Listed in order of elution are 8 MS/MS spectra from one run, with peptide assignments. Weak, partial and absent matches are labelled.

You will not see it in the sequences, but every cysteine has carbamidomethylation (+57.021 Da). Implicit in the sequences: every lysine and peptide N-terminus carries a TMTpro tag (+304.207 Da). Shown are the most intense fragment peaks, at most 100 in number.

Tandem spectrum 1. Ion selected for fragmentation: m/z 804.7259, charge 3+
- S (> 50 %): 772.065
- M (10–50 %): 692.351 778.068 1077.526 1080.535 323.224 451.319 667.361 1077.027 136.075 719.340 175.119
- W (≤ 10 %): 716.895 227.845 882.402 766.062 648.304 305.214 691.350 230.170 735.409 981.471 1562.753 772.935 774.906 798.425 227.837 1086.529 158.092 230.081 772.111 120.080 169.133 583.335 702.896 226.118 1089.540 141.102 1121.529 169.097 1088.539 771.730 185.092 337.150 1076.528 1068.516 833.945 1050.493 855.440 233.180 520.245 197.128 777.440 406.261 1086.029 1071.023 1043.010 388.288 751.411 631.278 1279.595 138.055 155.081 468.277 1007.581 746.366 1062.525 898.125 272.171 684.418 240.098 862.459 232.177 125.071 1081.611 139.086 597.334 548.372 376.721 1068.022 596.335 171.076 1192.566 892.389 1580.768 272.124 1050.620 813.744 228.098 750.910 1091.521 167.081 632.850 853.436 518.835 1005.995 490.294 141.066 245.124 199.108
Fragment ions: 175.12 y1, 520.25 y6, 648.30 y8, 719.34 y9, 882.40 y10, 981.47 y11, 468.28 b1, 596.34 b3, 376.72 b4(2+), 597.33 b9(2+), 632.85 b10(2+), 158.09 y1-NH3, 245.12 y2-NH3, 631.28 y8-NH3, 1050.49 y12-H3PO4, 1121.53 y13-H3PO4, 1192.57 y14-H3PO4, 1279.60 y15-H3PO4, 1562.75 y18-H3PO4, 735.41 b4-NH3, 667.36 b11-H3PO4(2+), 716.90 b12-H3PO4(2+), 798.43 b13-H3PO4(2+), 833.95 b14-H3PO4(2+), 862.46 b15-H3PO4(2+), 772.07 precursor-H3PO4(3+), 169.13 PV-CO internal, 197.13 PV internal, 136.08 Imm-Y, 305.21 intact tag
Proposed peptides:
* YGARPVSSAAS(ph)VYAGAGGSGSR 99%

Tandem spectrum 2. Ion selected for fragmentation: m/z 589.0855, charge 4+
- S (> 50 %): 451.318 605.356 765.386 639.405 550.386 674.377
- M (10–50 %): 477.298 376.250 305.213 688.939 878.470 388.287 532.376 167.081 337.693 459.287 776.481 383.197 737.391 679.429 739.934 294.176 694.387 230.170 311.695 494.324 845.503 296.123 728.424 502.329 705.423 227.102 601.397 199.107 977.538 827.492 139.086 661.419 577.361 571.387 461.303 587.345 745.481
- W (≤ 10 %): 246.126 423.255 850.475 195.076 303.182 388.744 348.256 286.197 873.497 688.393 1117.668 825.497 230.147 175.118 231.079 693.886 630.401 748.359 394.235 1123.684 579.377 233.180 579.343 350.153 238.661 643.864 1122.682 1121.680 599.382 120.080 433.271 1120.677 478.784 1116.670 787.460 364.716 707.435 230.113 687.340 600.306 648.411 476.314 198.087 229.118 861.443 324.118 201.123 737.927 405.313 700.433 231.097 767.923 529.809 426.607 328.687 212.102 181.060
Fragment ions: 451.32 y1, 550.39 y2, 679.43 y3, 776.48 y4, 388.74 y4(2+), 688.39 y6(2+), 737.93 y7(2+), 376.25 b1, 477.30 b2, 605.36 b3, 765.39 b4, 878.47 b5, 977.54 b6, 705.42 b7(2+), 532.38 y2-H2O, 661.42 y3-H2O, 845.50 y5-H3PO4, 423.26 y5-H3PO4(2+), 639.41 y6-H3PO4(2+), 688.94 y7-H3PO4(2+), 745.48 y8-H3PO4(2+), 825.50 y9-H3PO4(2+), 459.29 b2-H2O, 587.35 b3-H2O, 748.36 b4-NH3, 861.44 b5-NH3, 739.93 b8-H3PO4(2+), 348.26 a1, 577.36 a3, 737.39 a4, 850.48 a5, 199.11 PE-CO internal, 201.12 EV-CO internal, 212.10 TQ-H2O internal, 227.10 PE internal, 229.12 EV internal, 230.11 TQ internal, 600.31 KS(ph) internal, 305.21 intact tag
Proposed peptides:
* ATQCLVKS(ph)PEVK with an M+1 precursor 99%

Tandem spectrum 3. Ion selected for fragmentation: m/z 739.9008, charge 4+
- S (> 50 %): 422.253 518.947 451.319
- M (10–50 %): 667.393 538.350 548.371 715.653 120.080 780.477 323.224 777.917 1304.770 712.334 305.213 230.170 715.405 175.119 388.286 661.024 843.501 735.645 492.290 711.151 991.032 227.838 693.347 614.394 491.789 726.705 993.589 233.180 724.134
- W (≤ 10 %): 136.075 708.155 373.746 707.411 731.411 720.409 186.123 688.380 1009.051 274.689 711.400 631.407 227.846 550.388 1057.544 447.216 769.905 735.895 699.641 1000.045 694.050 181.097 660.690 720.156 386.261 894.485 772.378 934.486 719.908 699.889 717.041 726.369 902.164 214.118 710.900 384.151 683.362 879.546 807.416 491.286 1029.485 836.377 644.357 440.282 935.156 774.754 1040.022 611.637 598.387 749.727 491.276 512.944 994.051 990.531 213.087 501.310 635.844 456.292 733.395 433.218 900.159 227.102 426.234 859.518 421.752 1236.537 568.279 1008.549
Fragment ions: 451.32 y1, 538.35 y2, 667.39 y3, 780.48 y4, 879.55 y5, 993.59 y6, 1304.77 y9, 1057.54 y16(2+), 843.50 b5, 422.25 b5(2+), 644.36 b9(2+), 693.35 b16(3+), 726.37 b17(3+), 1008.55 y16-H3PO4(2+), 501.31 b2-NH3, 614.39 b3-NH3, 635.84 b9-NH3(2+), 777.92 b12-H3PO4(2+), 990.53 b16-H3PO4(2+), 715.41 precursor-H3PO4(4+), 735.65 precursor-NH3(4+), 426.23 PTIN internal, 305.21 intact tag, 715.65 precursor-H3PO4(4+) isotope, 726.71 b17(3+) isotope, 735.90 precursor-NH3(4+) isotope, 991.03 b16-H3PO4(2+) isotope, 1009.05 y16-H3PO4(2+) isotope
Proposed peptides:
* GRLPN(deam)NSSRPST(ph)PTINVLESK 90%

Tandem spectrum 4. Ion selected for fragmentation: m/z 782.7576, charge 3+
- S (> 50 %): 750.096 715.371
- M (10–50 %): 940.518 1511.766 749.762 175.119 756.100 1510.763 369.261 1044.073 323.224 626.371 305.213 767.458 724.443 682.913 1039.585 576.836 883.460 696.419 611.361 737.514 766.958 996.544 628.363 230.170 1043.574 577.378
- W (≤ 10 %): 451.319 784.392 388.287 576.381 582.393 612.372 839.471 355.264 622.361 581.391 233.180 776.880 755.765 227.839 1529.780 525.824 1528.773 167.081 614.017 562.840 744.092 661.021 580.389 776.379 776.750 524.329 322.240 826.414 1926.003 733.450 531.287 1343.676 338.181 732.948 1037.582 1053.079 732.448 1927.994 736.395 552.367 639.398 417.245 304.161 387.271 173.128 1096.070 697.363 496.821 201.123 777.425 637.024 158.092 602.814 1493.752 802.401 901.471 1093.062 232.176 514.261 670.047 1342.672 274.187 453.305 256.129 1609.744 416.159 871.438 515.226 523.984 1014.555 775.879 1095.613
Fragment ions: 175.12 y1, 304.16 y2, 417.25 y3, 531.29 y4, 715.37 y6, 737.51 b1, 369.26 b1(2+), 453.31 b3(2+), 496.82 b4(2+), 576.84 b5(2+), 626.37 b6(2+), 682.91 b7(2+), 732.45 b8(2+), 158.09 y1-NH3, 514.26 y4-NH3, 697.36 y6-H2O, 784.39 y7-H3PO4, 883.46 y8-H3PO4, 996.54 y9-H3PO4, 1095.61 y10-H3PO4, 1342.67 y12-H3PO4, 1510.76 y14-H3PO4, 766.96 b9-H3PO4(2+), 749.76 precursor-H3PO4(3+), 776.75 precursor-NH3(3+), 256.13 PAS internal, 416.16 PASC internal, 515.23 PASCV internal, 305.21 intact tag, 732.95 b8(2+) isotope, 733.45 b8(2+) 2nd isotope, 750.10 precursor-H3PO4(3+) isotope, 767.46 b9-H3PO4(2+) isotope, 1343.68 y12-H3PO4 isotope, 1511.77 y14-H3PO4 isotope
Proposed peptides:
* KPASCVLVS(ph)PSNLER with an M+1 precursor 99%

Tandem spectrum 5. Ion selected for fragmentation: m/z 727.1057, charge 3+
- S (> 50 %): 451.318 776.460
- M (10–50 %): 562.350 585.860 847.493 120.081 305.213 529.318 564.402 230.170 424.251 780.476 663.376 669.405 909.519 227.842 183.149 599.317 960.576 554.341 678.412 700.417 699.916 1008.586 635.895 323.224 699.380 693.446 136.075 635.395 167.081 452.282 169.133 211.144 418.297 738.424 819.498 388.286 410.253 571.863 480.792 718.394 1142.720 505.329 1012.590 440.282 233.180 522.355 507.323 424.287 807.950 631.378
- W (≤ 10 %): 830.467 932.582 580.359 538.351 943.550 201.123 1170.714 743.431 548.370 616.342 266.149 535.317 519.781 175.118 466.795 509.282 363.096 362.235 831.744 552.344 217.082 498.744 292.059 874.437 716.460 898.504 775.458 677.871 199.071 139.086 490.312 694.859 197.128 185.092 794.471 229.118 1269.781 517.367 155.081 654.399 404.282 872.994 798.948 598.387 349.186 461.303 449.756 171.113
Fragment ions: 451.32 y1, 564.40 y2, 693.45 y3, 780.48 y4, 909.52 y5, 1008.59 y6, 847.49 b5, 424.25 b5(2+), 960.58 b6, 480.79 b6(2+), 529.32 b7(2+), 1170.71 b8, 585.86 b8(2+), 1269.78 b9, 635.40 b9(2+), 699.92 b10(2+), 743.43 b11(2+), 807.95 b12(2+), 830.47 b5-NH3, 943.55 b6-NH3, 798.95 b12-H2O(2+), 819.50 a5, 932.58 a6, 1142.72 a8, 305.21 intact tag, 635.90 b9(2+) isotope, 700.42 b10(2+) isotope
Proposed peptides:
* RSLGEIPIVESEIK with an M+1 precursor 99%

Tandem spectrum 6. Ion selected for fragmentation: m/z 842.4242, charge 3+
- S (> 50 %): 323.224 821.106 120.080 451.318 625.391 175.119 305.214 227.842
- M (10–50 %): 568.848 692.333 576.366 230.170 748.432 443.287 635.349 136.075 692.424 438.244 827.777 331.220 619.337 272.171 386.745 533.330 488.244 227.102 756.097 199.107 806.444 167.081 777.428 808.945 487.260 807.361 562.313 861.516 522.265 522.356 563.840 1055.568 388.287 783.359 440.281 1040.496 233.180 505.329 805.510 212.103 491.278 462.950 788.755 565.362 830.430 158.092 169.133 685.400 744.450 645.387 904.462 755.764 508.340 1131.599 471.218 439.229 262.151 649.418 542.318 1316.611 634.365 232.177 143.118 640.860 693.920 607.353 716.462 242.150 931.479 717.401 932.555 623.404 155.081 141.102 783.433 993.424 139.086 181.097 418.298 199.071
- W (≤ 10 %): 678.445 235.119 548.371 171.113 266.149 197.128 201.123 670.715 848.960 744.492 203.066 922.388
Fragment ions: 175.12 y1, 439.23 y3, 783.36 y7, 1040.50 y10, 522.27 b2, 635.35 b3, 748.43 b4, 861.52 b5, 932.56 b6, 158.09 y1-NH3, 607.35 a3, 136.08 Imm-Y, 305.21 intact tag
Proposed peptides:
* GCLLIAEM(ox)SSTGSLATGDYTR with an M+2 precursor 75%
* other 25%

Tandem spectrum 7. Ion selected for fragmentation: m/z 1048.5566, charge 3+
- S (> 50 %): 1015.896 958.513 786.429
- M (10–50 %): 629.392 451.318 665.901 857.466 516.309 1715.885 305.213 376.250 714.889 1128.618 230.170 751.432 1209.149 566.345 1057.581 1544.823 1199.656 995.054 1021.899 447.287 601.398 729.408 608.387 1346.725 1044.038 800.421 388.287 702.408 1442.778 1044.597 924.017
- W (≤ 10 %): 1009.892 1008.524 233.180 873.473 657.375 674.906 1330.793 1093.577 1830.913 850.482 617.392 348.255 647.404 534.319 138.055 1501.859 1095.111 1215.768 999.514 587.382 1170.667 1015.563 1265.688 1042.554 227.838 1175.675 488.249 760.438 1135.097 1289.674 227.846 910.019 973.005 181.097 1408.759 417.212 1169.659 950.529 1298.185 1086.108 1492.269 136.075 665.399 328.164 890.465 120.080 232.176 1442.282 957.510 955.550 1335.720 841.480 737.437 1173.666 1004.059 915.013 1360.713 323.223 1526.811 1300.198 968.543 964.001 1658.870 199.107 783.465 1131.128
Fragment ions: 451.32 y1, 566.35 y2, 729.41 y3, 786.43 y4, 857.47 y5, 958.51 y6, 1057.58 y7, 1128.62 y8, 1199.66 y9, 1346.73 y10, 1544.82 y12, 1658.87 y13, 1715.89 y14, 1830.91 y15, 1209.15 y18(2+), 1265.69 y19(2+), 376.25 b1, 447.29 b2, 657.38 b7(2+), 714.89 b8(2+), 800.42 b10(2+), 973.01 b13(2+), 1008.52 b14(2+), 1044.04 b15(2+), 1093.58 b16(2+), 1526.81 y12-H2O, 1300.20 y20-H3PO4(2+), 1335.72 y21-H3PO4(2+), 516.31 b3-H3PO4, 629.39 b4-H3PO4, 783.47 b6-H3PO4, 1215.77 b7-H3PO4, 608.39 b7-H3PO4(2+), 1330.79 b8-H3PO4, 665.90 b8-H3PO4(2+), 1501.86 b10-H3PO4, 751.43 b10-H3PO4(2+), 850.48 b12-H3PO4(2+), 890.47 b12-H2O(2+), 924.02 b13-H3PO4(2+), 964.00 b13-H2O(2+), 999.51 b14-H2O(2+), 995.05 b15-H3PO4(2+), 1095.11 b17-H3PO4(2+), 1135.10 b17-H2O(2+), 1298.19 b21-H3PO4(2+), 348.26 a1, 1015.90 precursor-H3PO4(3+), 1042.55 precursor-H2O(3+), 181.10 PT-H2O internal, 199.11 PT internal, 417.21 PTFA internal, 488.25 PTFAA internal, 587.38 PGK internal, 702.41 PGKN(deam) internal, 873.47 PGKN(deam)GN internal, 120.08 Imm-F, 136.08 Imm-Y, 305.21 intact tag
Proposed peptides:
* AAS(ph)LPGKN(deam)GNPTFAAVTAGYDK 90%

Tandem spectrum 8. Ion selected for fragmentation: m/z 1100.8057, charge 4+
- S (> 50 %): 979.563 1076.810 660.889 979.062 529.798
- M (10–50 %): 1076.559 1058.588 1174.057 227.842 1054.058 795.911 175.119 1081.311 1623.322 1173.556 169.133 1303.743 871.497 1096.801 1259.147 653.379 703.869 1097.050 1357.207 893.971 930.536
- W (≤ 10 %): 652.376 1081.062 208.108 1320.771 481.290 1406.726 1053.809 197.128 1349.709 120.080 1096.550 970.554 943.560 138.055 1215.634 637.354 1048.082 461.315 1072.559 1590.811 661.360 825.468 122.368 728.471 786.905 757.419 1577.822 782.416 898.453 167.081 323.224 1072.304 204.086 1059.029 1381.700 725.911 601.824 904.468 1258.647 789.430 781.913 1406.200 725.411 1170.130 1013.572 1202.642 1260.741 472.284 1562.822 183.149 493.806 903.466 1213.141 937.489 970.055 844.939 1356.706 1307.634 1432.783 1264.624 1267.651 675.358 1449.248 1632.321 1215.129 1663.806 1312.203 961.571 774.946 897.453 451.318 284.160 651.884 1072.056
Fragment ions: 175.12 y1, 661.36 y6, 871.50 y8, 1320.77 y12, 660.89 y12(2+), 725.41 y13(2+), 774.95 y14(2+), 825.47 y15(2+), 930.54 y17(2+), 979.06 y18(2+), 1307.63 y24(2+), 461.32 b1, 728.47 b4, 943.56 b6, 472.28 b6(2+), 1058.59 b7, 529.80 b7(2+), 1202.64 b9, 601.82 b9(2+), 1349.71 b10, 675.36 b10(2+), 1406.73 b11, 703.87 b11(2+), 1590.81 b13, 795.91 b13(2+), 893.97 b15(2+), 757.42 y7-NH3, 1303.74 y12-NH3, 651.88 y12-H2O(2+), 652.38 y12-NH3(2+), 1432.78 y13-NH3, 970.06 y18-H2O(2+), 970.55 y18-NH3(2+), 1013.57 y19-H2O(2+), 1215.13 y23-H2O(2+), 1258.65 y24-H3PO4(2+), 1356.71 y26-H3PO4(2+), 786.91 b13-H2O(2+), 1173.56 b21-H3PO4(2+), 1562.82 a13, 1096.55 precursor-NH3(4+), 169.13 PV-CO internal, 197.13 PV internal, 284.16 SPV internal, 637.35 PPLTVE internal, 120.08 Imm-F, 725.91 y13(2+) isotope, 979.56 y18(2+) isotope, 1096.80 precursor-NH3(4+) isotope, 1097.05 precursor-NH3(4+) 2nd isotope, 1174.06 b21-H3PO4(2+) isotope, 1215.63 y23-H2O(2+) isotope, 1259.15 y24-H3PO4(2+) isotope, 1357.21 y26-H3PO4(2+) isotope
Proposed peptides:
* RGPLSQN(deam)GSFGPSPVS(ph)GGECSPPLTVEPPVRPLSATLNR 90%

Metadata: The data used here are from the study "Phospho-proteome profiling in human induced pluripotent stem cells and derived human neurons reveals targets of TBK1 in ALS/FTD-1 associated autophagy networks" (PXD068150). Sample: Homo sapiens. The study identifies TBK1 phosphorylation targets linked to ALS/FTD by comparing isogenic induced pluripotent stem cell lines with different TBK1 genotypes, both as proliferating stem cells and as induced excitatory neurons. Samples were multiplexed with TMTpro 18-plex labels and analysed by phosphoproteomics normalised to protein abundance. For digestion, trypsin was used. Tandem mass spectra were obtained by HCD.